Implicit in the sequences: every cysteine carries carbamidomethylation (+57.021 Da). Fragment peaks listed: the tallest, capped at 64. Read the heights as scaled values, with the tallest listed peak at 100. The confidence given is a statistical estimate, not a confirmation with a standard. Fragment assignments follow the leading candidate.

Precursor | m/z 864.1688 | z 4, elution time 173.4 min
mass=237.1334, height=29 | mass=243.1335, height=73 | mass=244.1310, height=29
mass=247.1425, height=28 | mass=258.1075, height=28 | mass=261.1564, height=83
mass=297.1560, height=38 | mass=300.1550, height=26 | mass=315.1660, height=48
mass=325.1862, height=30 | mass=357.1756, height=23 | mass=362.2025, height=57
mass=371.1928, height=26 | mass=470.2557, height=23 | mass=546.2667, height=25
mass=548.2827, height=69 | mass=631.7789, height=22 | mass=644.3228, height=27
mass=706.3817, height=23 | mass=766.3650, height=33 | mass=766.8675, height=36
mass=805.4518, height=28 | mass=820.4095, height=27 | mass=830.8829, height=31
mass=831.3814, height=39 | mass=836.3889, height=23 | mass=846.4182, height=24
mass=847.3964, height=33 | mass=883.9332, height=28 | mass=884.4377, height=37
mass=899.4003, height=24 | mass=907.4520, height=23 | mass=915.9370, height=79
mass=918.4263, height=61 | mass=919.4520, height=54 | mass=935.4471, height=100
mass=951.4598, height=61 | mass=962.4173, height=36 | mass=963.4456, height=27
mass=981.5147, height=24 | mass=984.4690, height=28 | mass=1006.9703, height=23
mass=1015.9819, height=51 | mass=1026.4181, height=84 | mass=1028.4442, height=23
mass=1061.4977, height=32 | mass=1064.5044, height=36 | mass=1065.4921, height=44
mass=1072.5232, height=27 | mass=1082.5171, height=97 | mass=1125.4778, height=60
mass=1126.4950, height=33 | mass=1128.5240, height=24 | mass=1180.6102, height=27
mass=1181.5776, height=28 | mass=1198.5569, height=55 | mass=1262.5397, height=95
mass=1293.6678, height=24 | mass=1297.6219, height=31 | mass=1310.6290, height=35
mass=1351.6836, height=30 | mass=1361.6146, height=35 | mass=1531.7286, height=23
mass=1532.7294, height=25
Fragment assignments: 261.1564 y2 +NK, 362.2025 y3 +T, 548.2827 y4 +W, 1026.4181 y8, 1125.4778 y9 +V, 1262.5397 y10 +H, 631.7789 y10²⁺, 1361.6146 y11 +V, 1531.7286 y13 +GL, 766.3650 y13²⁺, 830.8829 y14²⁺ +E, 915.9370 y16²⁺ +GI, 951.4598 y17²⁺ +A, 1015.9819 y18²⁺ +E, 1072.5232 y19²⁺ +I, 315.1660 b3 +VTN, 644.3228 b6 +LTD, 935.4471 b9 +YGA, 1082.5171 b10 +F, 1181.5776 b11 +V, 1310.6290 b12 +E, 244.1310 y2-NH3, 962.4173 y8-CH4SO, 1198.5569 y10-CH4SO, 1297.6219 y11-CH4SO, 883.9332 y16-CH4SO²⁺, 919.4520 y17-CH4SO²⁺, 1006.9703 y18-H2O²⁺, 1128.5240 y20-NH3²⁺, 297.1560 b3-H2O, 847.3964 b8-NH3, 918.4263 b9-NH3, 1064.5044 b10-H2O, 1065.4921 b10-NH3, 907.4520 a9, 237.1334 VH internal, 243.1335 EI internal, 247.1425 FV internal, 258.1075 EAG internal, 300.1550 GIE internal, 357.1756 GIEG internal, 371.1928 IEAG internal, 766.8675 y13²⁺ M+1, 831.3814 y14²⁺ M+1, 884.4377 y16-CH4SO²⁺ M+1, 1532.7294 y13 M+1
Plausible peptides:
1. VTNLTDYGAFVEIEAGIEGLVHVSEM(ox)DWTNK: confident, 99%
Modified residues: oxidation on M26
Elemental formula: C153H233N37O52S
Monoisotopic mass: 3452.6446 Da
Share of listed intensity explained: 81%
Cleavages seen: 18 of 30
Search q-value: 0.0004
Protein match: 30S ribosomal protein S1 (rpsA, Q1LQG8)
Protein's organism: Cupriavidus metallidurans
Observed mass: 3452.646 Da

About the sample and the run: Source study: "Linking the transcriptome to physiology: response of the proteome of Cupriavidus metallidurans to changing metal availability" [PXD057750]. Sample organism: Cupriavidus metallidurans CH34. Digest: trypsin. Measured on Orbitrap Exploris 480 (HCD).